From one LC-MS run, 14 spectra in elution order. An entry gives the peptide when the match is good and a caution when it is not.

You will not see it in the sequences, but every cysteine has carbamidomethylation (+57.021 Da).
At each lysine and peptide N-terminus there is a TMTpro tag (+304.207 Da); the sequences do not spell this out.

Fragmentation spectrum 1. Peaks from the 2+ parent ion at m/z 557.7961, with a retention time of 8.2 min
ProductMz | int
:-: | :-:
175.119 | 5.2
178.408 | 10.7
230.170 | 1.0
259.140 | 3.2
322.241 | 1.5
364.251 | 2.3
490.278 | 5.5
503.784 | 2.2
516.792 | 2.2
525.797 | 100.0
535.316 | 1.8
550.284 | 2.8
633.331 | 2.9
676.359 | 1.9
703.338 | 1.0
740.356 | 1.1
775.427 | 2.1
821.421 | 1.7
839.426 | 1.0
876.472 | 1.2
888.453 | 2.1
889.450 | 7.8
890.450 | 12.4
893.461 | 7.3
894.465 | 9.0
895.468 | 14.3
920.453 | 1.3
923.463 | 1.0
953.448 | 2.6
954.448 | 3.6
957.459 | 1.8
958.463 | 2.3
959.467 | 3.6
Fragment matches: y1 +R = 175.119, b4 = 740.356, b5 +V = 839.426, y2-NH3 = 259.140, b4-CH4SO = 676.359, b5-CH4SO = 775.427, b5-H2O = 821.421, b6-CH4SO = 876.472, b6-NH3 = 923.463, a1 = 364.251, parent-CH4SO^2 = 525.797
ID: SM[+15.9949]NSVTR (prob. 90%)

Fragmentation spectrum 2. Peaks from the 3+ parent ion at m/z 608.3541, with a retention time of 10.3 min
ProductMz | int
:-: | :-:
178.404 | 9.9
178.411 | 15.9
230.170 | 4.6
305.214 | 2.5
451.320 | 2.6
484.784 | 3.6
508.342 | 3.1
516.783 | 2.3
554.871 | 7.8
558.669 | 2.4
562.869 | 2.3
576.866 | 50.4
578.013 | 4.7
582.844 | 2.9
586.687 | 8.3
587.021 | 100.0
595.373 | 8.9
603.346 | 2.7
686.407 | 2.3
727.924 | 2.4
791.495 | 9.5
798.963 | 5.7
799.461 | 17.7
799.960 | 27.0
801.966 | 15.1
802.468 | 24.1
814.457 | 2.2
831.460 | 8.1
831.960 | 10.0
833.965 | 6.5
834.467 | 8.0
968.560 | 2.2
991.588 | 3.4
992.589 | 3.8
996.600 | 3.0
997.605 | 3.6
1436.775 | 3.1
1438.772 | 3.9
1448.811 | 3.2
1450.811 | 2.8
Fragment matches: y1 +K = 451.320, y2 +G = 508.342, y3 +S = 595.373, y5 +PV = 791.495, y10^2 = 686.407, b6^2 = 516.783, b6-CH4SO = 968.560, parent-CH4SO^3 = 587.021, intact tag = 305.214
ID: M[+15.9949]RPQQAPVSGK (prob. 90%)

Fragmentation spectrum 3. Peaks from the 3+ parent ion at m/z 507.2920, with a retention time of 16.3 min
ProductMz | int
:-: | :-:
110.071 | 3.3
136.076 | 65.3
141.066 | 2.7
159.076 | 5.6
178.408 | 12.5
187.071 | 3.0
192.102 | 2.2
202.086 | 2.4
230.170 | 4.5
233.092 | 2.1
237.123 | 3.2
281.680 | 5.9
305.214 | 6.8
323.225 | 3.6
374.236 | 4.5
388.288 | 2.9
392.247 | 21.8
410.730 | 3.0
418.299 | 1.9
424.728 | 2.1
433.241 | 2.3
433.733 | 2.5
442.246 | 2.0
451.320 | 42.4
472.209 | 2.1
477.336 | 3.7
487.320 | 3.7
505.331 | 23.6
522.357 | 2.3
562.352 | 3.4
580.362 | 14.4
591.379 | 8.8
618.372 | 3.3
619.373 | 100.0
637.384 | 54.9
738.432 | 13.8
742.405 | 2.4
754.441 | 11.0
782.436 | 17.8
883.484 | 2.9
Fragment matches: y1 +K = 451.320, y2 +E = 580.362, y3 +G = 637.384, y4 +T = 738.432, b1 +S = 392.247, b2 +L = 505.331, b3 +N = 619.373, b4 +Y = 782.436, b5 +T = 883.484, y2-H2O = 562.352, y2-H2O^2 = 281.680, y5-H2O^2 = 442.246, b2-H2O = 487.320, a2 = 477.336, a3 = 591.379, a4 = 754.441, internal TG-H2O = 141.066, internal TG = 159.076, internal GE = 187.071, Y immonium = 136.076, intact tag = 305.214
ID: SLNYTGEK (prob. 99%)

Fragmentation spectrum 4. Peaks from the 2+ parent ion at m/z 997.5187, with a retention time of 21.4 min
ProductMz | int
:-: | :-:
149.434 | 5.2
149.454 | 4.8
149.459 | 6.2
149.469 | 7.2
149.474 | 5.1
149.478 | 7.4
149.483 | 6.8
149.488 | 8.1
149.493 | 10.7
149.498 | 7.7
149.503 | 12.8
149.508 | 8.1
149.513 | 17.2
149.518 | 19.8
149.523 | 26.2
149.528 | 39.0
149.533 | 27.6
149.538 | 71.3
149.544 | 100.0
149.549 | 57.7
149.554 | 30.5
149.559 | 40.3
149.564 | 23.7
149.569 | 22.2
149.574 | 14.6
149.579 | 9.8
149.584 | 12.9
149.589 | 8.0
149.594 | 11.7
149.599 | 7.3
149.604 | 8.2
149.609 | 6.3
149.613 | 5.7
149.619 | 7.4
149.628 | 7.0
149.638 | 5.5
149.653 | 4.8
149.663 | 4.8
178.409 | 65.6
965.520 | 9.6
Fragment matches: parent-CH4SO^2 = 965.520
ID: QAEVQM[+15.9949]YVCNK (prob. 60%) or anything else (prob. 40%)

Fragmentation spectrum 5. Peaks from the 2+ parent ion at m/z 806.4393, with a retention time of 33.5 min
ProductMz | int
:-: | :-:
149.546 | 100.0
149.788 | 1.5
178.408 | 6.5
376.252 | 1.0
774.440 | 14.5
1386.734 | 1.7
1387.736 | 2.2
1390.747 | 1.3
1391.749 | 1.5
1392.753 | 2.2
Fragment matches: b1 +A = 376.252, parent-CH4SO^2 = 774.440
ID: AISSASIEGLM[+15.9949]GR (prob. 60%) or anything else (prob. 40%)

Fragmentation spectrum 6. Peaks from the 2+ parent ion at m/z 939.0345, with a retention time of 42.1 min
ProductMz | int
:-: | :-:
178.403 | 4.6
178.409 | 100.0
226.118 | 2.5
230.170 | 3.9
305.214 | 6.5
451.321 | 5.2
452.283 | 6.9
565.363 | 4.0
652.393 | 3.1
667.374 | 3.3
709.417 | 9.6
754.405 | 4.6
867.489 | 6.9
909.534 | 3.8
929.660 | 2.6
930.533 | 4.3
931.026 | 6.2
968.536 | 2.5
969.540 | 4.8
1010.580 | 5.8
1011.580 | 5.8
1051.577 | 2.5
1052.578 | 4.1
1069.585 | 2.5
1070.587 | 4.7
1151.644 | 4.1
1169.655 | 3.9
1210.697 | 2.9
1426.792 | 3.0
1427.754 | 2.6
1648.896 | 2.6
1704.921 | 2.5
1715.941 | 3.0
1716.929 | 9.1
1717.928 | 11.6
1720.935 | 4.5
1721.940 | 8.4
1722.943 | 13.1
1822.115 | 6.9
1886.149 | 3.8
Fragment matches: y1 +K = 451.321, y2 +N = 565.363, y3 +S = 652.393, y4 +G = 709.417, y6 +TV = 909.534, y7 +T = 1010.580, y9 +SL = 1210.697, b1 +F = 452.283, b3 +TN = 667.374, b4 +S = 754.405, b5 +L = 867.489, b6 +T = 968.536, b7 +T = 1069.585, b7-H2O = 1051.577, intact tag = 305.214, y7 M+1 = 1011.580
ID: FTNSLTTVGSNK (prob. 99%)

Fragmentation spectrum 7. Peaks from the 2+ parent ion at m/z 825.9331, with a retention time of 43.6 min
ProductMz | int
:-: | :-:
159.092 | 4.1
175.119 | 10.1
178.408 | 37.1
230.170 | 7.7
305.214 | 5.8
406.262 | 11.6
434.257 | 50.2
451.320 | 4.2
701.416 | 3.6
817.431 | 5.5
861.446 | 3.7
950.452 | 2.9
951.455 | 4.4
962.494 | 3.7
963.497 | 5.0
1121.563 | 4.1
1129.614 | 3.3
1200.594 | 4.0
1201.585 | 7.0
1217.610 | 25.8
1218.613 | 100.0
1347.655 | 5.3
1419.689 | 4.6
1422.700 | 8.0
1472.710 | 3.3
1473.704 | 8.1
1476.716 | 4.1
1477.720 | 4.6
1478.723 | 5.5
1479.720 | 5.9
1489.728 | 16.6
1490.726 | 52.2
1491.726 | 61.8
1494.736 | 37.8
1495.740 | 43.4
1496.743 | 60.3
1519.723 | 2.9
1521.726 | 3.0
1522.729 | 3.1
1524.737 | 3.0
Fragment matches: y1 +R = 175.119, y7 = 950.452, y10 +PGL = 1217.610, b1 +E = 434.257, b4 +PGL = 701.416, b5 +C = 861.446, b6 +T = 962.494, y10-NH3 = 1200.594, a1 = 406.262, W immonium = 159.092, intact tag = 305.214
ID: EPGLCTWQSLR (prob. 99%)

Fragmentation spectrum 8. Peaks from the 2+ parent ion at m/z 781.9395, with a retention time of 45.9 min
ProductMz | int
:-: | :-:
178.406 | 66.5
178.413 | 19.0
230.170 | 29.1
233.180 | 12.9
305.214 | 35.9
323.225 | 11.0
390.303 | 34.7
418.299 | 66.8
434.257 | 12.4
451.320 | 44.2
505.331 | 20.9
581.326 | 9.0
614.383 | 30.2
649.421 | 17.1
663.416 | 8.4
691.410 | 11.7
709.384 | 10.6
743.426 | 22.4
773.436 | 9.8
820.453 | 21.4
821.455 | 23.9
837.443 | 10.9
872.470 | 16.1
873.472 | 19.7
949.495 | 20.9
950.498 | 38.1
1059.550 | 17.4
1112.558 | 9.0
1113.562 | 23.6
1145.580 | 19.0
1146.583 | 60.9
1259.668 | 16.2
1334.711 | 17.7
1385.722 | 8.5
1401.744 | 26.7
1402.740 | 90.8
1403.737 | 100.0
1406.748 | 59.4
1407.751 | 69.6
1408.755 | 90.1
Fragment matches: y1 +K = 451.320, y2 +Y = 614.383, y3 +E = 743.426, y4 +E = 872.470, y6 +SW = 1145.580, b1 +I = 418.299, b2 +S = 505.331, b3 +W = 691.410, b4 +E = 820.453, b5 +E = 949.495, b6 +Y = 1112.558, a1 = 390.303, a3 = 663.416, intact tag = 305.214
ID: ISWEEYK (prob. 99%)

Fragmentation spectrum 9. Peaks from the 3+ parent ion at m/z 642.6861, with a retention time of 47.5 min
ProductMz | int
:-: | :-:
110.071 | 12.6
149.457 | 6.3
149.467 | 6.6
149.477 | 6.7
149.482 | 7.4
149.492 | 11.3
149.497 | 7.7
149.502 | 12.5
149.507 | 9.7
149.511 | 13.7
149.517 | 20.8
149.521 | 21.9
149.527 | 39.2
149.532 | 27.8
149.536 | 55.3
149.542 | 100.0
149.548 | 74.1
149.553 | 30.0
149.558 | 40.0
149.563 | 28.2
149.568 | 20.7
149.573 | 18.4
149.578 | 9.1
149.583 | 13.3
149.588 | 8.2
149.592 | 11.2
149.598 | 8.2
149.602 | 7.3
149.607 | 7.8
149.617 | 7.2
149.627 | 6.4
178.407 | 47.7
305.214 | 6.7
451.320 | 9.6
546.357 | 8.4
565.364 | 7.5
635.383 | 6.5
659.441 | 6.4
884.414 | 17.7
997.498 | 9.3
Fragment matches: y1 +K = 451.320, y2 +N = 565.364, b5 = 884.414, b6 +L = 997.498, H immonium = 110.071, intact tag = 305.214
ID: MFADDLHNLNK (prob. 90%)

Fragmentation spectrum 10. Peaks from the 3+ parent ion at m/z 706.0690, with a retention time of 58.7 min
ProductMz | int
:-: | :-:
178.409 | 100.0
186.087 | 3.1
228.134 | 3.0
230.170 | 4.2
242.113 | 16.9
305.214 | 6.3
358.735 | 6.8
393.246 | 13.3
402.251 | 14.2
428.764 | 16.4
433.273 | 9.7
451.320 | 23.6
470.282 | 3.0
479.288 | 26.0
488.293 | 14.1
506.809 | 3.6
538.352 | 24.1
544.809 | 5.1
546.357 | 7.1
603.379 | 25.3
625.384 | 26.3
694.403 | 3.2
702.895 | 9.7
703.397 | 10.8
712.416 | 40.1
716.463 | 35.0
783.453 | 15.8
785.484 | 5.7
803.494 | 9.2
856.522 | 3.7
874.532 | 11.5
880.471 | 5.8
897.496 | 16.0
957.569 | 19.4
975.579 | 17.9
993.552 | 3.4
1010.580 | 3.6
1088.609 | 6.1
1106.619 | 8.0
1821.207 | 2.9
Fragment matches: y1 +K = 451.320, y2 +S = 538.352, y3 +S = 625.384, y4 +S = 712.416, y5 +A = 783.453, y6 +N = 897.496, y7 +L = 1010.580, b1 +Q = 433.273, b2 +L = 546.357, b3 +G = 603.379, b4 +I = 716.463, b5 +S = 803.494, b6 +A = 874.532, b7 +T = 975.579, b8 +M = 1106.619, y4-H2O = 694.403, y6-NH3 = 880.471, y7-NH3 = 993.552, b5-H2O = 785.484, b6-H2O = 856.522, b7-H2O = 957.569, b8-H2O = 1088.609, internal NA = 186.087, internal LN = 228.134, intact tag = 305.214
ID: QLGISATMLNASSSK (prob. 99%)

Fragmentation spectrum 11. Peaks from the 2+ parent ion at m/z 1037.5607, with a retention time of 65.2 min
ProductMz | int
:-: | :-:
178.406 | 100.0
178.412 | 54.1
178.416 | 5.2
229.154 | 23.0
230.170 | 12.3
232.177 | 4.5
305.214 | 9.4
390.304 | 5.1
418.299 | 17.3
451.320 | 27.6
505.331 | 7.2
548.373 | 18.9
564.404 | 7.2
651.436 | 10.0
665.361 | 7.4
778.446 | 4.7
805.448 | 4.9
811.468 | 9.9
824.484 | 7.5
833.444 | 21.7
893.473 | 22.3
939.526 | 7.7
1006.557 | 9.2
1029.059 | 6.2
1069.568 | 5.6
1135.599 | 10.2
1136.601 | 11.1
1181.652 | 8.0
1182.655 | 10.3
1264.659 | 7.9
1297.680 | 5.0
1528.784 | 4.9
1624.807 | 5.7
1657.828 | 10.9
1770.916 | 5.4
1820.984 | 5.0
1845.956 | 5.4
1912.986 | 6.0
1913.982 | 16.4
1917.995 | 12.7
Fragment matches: y1 +K = 451.320, y2 +L = 564.404, y3 +S = 651.436, y4 +C = 811.468, y5 +Q = 939.526, y7 +LE = 1181.652, b1 +L = 418.299, b2 +S = 505.331, b3 +C = 665.361, b4 +L = 778.446, b5 +D = 893.473, b6 +L = 1006.557, b7 +E = 1135.599, a1 = 390.304, intact tag = 305.214, b7 M+1 = 1136.601, y7 M+1 = 1182.655
ID: LSCLDLEQCSLK (prob. 99%)

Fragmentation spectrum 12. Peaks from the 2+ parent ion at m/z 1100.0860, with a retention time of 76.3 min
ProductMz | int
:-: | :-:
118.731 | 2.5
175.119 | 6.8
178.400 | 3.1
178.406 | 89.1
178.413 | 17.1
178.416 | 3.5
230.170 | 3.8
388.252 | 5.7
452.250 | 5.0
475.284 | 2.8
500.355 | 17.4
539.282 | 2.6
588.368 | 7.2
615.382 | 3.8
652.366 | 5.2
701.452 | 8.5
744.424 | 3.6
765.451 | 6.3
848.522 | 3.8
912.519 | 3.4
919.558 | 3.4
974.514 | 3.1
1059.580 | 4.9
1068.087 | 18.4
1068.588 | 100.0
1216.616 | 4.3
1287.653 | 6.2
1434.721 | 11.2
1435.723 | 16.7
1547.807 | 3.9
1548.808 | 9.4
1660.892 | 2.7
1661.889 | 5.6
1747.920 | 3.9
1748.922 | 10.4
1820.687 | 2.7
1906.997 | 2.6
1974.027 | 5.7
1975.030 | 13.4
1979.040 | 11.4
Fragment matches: y1 +R = 175.119, y4 +ILV = 500.355, y5 +D = 615.382, y6 +E = 744.424, y8 +TE = 974.514, y10 +NQ = 1216.616, y11 +A = 1287.653, y12 +F = 1434.721, y13 +I = 1547.807, y14 +L = 1660.892, y15 +S = 1747.920, b1 +M[+15.9949] = 452.250, b2 +S = 539.282, b3 +L = 652.366, b4 +I = 765.451, b5 +F = 912.519, b2-CH4SO = 475.284, b3-CH4SO = 588.368, b4-CH4SO = 701.452, b5-CH4SO = 848.522, b6-CH4SO = 919.558, parent-CH4SO^2 = 1068.087, y12 M+1 = 1435.723
ID: M[+15.9949]SLIFANQTEEDILVR (prob. 99%)

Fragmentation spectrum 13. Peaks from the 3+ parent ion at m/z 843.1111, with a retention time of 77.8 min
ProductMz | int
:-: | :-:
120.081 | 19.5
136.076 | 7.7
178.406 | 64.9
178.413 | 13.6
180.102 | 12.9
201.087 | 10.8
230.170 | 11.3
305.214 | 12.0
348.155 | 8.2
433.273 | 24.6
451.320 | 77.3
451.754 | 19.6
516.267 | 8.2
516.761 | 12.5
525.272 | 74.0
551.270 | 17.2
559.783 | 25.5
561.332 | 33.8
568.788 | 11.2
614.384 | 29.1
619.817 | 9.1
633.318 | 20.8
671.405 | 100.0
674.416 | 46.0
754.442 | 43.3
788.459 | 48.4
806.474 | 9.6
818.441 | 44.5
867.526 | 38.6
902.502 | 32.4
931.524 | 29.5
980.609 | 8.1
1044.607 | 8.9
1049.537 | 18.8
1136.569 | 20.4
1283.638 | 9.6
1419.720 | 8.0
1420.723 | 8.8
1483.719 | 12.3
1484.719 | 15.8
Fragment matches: y1 +K = 451.320, y2 +Y = 614.384, y3 +G = 671.405, y4 +M[+15.9949] = 818.441, y5 +I = 931.524, y6 +I = 1044.607, b1 +Q = 433.273, b2 +Q = 561.332, b3 +L = 674.416, b4 +N = 788.459, b5 +N = 902.502, b6 +M[+15.9949] = 1049.537, b7 +S = 1136.569, b8 +F = 1283.638, b10 +AE = 1483.719, y4-CH4SO = 754.442, y5-CH4SO = 867.526, y6-CH4SO = 980.609, b10-CH4SO = 1419.720, internal AE = 201.087, internal FAE = 348.155, F immonium = 120.081, Y immonium = 136.076, intact tag = 305.214, b10-CH4SO M+1 = 1420.723, b10 M+1 = 1484.719
ID: QQLNNM[+15.9949]SFAEIIM[+15.9949]GYK (prob. 99%)

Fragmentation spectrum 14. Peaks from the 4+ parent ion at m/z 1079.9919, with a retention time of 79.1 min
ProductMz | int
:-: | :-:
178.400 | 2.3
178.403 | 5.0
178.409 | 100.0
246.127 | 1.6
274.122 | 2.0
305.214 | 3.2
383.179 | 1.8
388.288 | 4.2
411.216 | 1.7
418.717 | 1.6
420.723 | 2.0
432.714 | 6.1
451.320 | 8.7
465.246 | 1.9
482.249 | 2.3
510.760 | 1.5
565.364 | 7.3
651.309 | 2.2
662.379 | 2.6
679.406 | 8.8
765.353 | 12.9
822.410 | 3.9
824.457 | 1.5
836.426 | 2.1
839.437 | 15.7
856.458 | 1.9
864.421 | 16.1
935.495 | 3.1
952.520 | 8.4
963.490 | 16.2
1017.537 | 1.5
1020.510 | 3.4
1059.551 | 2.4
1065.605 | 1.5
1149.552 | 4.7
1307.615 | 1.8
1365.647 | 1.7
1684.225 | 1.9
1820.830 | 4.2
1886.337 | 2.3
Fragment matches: y1 +K = 451.320, y2 +N = 565.364, y3 +N = 679.406, y4 +C = 839.437, y5 +I = 952.520, y6 +I = 1065.605, b1 +C = 465.246, b3 +GE = 651.309, b4 +N = 765.353, b5 +V = 864.421, b6 +V = 963.490, b7 +G = 1020.510, b8 +E = 1149.552, b10 +GT = 1307.615, y3-NH3 = 662.379, y4-NH3 = 822.410, y5-NH3 = 935.495, a5 = 836.426, internal CI-CO = 246.127, internal CI = 274.122, intact tag = 305.214
ID: CGENVVGEGTGCTAM[+15.9949]DQVFHVDCFTCIICNNK (prob. 90%)

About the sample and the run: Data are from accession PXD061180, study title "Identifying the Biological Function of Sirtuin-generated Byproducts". Taxonomy: Homo sapiens. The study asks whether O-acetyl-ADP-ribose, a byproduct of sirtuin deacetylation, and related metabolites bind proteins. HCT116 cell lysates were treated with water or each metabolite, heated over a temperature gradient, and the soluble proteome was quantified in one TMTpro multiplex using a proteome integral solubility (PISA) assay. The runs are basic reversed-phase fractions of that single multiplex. The sample was digested using trypsin. The measurements used Orbitrap Fusion Lumos as the mass spectrometer and HCD for fragmentation.